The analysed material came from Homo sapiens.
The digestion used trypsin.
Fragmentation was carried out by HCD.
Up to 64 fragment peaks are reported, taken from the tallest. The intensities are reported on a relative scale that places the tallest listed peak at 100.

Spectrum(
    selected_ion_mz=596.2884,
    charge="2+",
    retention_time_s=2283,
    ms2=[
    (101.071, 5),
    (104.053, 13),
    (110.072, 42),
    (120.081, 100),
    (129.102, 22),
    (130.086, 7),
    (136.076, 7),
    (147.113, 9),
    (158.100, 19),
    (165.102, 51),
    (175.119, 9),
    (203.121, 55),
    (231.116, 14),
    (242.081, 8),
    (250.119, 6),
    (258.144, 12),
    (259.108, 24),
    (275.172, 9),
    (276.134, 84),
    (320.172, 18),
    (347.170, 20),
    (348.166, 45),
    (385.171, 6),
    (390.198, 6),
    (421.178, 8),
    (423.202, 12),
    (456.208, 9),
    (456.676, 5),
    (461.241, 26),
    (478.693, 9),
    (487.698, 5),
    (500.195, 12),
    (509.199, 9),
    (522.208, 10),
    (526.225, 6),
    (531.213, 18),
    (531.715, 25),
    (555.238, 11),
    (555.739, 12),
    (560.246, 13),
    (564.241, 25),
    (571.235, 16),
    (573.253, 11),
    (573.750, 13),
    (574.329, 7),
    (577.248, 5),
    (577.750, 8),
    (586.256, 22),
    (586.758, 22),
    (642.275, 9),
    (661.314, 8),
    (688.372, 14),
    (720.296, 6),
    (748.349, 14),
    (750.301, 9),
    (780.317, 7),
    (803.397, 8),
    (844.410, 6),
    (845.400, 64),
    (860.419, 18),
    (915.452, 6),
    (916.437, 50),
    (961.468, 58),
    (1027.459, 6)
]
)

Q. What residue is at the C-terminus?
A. The residue is lysine (K).

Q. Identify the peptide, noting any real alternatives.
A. FQAPSAEAN[Deamidated]QK
P(correct): 95%
Also possible: FQAPSAEANQ[Deamidated]K, probability 5%

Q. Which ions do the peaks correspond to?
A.
imm(F): 120.08
b2+: 276.13
y8+: 845.40
y9+: 916.44
b2-NH3+: 259.11
y1-H2O+: 129.10
b3+: 347.17
internal PSAEAN[Deamidated]: 571.24
y7+: 748.35
y2-NH3+: 258.14
y8++: 423.20
y5-NH3+: 573.25
y1+: 147.11
internal PSAEA: 456.21
y2+: 275.17
y6+: 661.31
y1-NH3+: 130.09
y3+: 390.20
internal PSAE: 385.17
imm(Q): 101.07

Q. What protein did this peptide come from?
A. Actin-related protein T2 (ACTRT2, Q8TDY3), residues 44 to 54.